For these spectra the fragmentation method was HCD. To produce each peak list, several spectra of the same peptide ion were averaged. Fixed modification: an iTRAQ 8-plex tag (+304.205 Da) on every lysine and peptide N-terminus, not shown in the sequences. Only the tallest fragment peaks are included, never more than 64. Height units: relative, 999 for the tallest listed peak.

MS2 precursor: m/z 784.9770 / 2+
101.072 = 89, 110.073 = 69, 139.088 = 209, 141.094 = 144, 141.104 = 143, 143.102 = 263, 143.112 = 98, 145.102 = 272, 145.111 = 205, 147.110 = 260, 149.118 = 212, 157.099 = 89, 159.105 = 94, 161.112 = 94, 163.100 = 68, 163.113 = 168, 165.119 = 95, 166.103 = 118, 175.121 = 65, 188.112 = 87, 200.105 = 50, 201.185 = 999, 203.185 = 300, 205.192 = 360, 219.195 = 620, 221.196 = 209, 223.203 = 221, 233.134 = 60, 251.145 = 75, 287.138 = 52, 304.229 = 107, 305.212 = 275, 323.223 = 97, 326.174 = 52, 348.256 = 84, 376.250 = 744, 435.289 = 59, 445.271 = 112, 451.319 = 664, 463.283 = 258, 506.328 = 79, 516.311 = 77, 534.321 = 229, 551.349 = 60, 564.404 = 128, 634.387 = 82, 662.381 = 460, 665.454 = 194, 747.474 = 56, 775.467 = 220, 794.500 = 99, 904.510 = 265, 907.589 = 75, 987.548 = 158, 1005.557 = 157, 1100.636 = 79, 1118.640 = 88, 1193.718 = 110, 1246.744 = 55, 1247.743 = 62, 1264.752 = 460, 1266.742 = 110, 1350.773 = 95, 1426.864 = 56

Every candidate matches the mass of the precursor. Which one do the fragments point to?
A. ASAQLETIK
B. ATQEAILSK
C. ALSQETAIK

The answer is A.

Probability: 0.99
Fragment annotation: immonium Q at 101.072 | int. SAQ at 287.138 | tag ion at 305.212 | a1 at 348.256 | b1 at 376.250 | a2 at 435.289 | b2-H2O at 445.271 | y1 at 451.319 | b2 at 463.283 | a3 at 506.328 | b3-H2O at 516.311 | b3 at 534.321 | y2 at 564.404 | a4 at 634.387 | b4 at 662.381 | y3 at 665.454 | a5 at 747.474 | b5 at 775.467 | y4 at 794.500 | b6 at 904.510 | y5 at 907.589 | b7-H2O at 987.548 | b7 at 1005.557 | b8-H2O at 1100.636 | b8 at 1118.640 | y8 at 1193.718